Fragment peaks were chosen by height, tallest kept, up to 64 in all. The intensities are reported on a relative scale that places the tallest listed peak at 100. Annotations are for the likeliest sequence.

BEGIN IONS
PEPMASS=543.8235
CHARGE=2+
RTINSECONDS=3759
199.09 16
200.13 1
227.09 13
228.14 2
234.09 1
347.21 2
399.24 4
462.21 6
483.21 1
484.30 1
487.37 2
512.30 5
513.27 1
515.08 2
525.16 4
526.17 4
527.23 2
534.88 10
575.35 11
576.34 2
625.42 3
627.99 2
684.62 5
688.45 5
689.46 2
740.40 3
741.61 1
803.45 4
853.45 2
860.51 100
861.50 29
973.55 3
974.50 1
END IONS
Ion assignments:
347.21 y3
462.21 y4
575.35 y5
688.45 y6
803.45 y7
860.51 y8
973.55 y9
487.37 y9^2+
227.09 b2
399.24 b4
512.30 b5
625.42 b6
740.40 b7
853.45 b8
199.09 a2
534.88 precursor-H2O^2+
513.27 b5 iso1
576.34 y5 iso1
689.46 y6 iso1
861.50 y8 iso1
974.50 y9 iso1
Match: LIGDILDISK (very high)
Calculated mass: 1085.6332 Da | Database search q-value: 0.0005 | Neutral mass: 1085.632 Da | Residues whose order the peaks leave open: S9-K10

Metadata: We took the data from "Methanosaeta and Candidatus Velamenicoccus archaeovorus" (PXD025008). Conditions of this sample: run type: fraction series; organism: Methanosaeta and Candidatus Velamenicoccus archaeovorus (enrichment culture); material: cells; medium: methanogenic medium with limonene as carbon source; fraction: gel slice 02. Protease used: trypsin. For these measurements the instrument was LTQ Orbitrap Velos and fragmentation was done by CID. MS2 resolution: low (0.5 m/z tolerance).